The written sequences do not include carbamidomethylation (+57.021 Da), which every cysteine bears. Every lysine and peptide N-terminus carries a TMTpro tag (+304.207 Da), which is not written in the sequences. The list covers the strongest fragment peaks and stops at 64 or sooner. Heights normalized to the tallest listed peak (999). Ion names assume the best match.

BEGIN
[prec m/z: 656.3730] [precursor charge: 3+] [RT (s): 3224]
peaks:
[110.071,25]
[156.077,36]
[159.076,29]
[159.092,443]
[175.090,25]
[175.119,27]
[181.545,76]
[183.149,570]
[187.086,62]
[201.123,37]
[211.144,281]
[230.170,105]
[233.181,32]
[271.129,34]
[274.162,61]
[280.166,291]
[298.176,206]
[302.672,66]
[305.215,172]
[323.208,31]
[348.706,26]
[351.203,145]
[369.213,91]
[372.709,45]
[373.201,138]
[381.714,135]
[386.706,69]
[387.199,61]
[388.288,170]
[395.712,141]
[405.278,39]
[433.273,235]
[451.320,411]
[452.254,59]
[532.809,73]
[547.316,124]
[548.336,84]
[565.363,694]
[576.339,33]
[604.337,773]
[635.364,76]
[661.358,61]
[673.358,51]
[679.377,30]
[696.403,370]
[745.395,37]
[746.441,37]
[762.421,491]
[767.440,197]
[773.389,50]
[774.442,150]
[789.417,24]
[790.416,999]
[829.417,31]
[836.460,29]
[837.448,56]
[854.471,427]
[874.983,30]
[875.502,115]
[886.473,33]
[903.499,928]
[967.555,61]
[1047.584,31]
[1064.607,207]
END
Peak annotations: SA internal = 159.076, W immonium = 159.092, LP-CO internal = 183.149, IS internal = 201.123, LP internal = 211.144, PIS-H2O internal = 280.166, PIS internal = 298.176, whole tag = 305.215, y3 2+ = 348.706, PISA internal = 369.213, a1 = 405.278, b1 = 433.273, y1 = 451.320, y7 2+ = 532.809, b2 = 547.316, y2-NH3 = 548.336, y2 = 565.363, a3 = 576.339, b3 = 604.337, y3-NH3 = 679.377, y3 = 696.403, a4 = 762.421, y4 = 767.440, b4-NH3 = 773.389, b4 = 790.416, y5-H2O = 836.460, y5-NH3 = 837.448, y5 = 854.471, a5 = 875.502, b5-NH3 = 886.473, b5 = 903.499, y6 = 967.555, y7-NH3 = 1047.584, y7 = 1064.607
Assignment: QNGWLPISAMNK
How sure: very strong
Also possible: -
PTMs: only the fixed ones; Formula: C76[13C]14H145N19[15N]4O23S; Error: +0.8 ppm; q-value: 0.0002; Protein: NADH dehydrogenase [ubiquinone] flavoprotein 2, mitochondrial (Ndufv2, Q9D6J6); Position in protein: 88-99; Protein's organism: Mus musculus; Observed mass: 1966.097 Da; Residues the ladder does not order: none

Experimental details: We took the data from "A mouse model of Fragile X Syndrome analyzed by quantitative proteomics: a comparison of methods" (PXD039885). The biological material was derived from Mus musculus. Experimental condition: material: cerebellum; tmt mix: wild type and Fmr1 knockout. For digestion, trypsin was used. Fragmentation: HCD; instrument: Orbitrap Eclipse.